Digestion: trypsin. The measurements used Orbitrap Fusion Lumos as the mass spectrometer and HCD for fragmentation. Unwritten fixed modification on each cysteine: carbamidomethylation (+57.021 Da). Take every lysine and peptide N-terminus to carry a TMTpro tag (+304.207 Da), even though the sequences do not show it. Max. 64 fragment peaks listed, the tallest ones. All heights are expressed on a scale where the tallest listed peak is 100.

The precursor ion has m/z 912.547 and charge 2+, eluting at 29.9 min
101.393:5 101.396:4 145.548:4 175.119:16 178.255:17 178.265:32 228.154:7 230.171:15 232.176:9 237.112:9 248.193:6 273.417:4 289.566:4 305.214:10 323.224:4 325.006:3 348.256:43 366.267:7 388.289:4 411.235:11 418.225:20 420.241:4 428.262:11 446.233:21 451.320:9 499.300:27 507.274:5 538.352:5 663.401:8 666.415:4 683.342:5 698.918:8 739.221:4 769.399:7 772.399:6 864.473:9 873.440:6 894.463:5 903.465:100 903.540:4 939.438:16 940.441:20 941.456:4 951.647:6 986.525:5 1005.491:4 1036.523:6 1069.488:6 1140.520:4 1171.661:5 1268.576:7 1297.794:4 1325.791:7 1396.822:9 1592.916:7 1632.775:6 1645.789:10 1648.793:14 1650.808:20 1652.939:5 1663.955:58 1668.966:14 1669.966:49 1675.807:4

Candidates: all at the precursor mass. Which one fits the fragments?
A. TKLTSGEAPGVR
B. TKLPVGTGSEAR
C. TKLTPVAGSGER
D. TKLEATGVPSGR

Option A: TKLTSGEAPGVR. Matched b and y ions: 11 for A, 4 for B, 5 for C and 4 for D.

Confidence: confident, 99%
Fragment matches:
mz,ion
175.119,y1
305.214,intact tag
411.235,y4-NH3
428.262,y4
499.300,y5
663.401,b7(2+)
698.918,b8(2+)
772.399,y8
873.440,y9
903.540,parent-H2O(2+)
951.647,b3
986.525,y10
1297.794,a7
1325.791,b7
1396.822,b8